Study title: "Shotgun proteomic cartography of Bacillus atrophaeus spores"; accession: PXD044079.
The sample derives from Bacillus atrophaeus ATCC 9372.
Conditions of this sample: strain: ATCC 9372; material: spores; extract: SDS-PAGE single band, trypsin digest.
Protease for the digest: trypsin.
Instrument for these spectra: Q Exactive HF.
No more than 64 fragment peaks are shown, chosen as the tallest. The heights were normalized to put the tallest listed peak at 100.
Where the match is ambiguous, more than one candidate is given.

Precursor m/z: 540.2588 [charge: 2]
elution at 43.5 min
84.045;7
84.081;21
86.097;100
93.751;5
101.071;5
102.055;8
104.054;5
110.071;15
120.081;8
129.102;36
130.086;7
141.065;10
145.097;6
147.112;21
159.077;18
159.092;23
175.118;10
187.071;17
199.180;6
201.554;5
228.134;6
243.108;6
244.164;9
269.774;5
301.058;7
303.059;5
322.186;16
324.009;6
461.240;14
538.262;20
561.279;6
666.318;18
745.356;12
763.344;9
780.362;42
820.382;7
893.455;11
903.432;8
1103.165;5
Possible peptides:
#1 GEINQSEFR - 99%
Calculated mass: 1078.5043 Da | Error: -1.2 ppm | Bonds covered: 6 of 8 | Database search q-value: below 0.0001 | Organism: Bacillus atrophaeus | Observed mass: 1078.503 Da | Order taken from the database: G1-E2, S6-E7
Peak identities: 84.05 Imm-E-H2O; 86.10 Imm-L/I; 101.07 Imm-Q; 102.06 Imm-E; 120.08 Imm-F; 159.08 a2; 175.12 y1; 187.07 b2; 228.13 internal IN; 243.11 internal NQ; 322.19 y2; 538.26 y4; 666.32 y5; 780.36 y6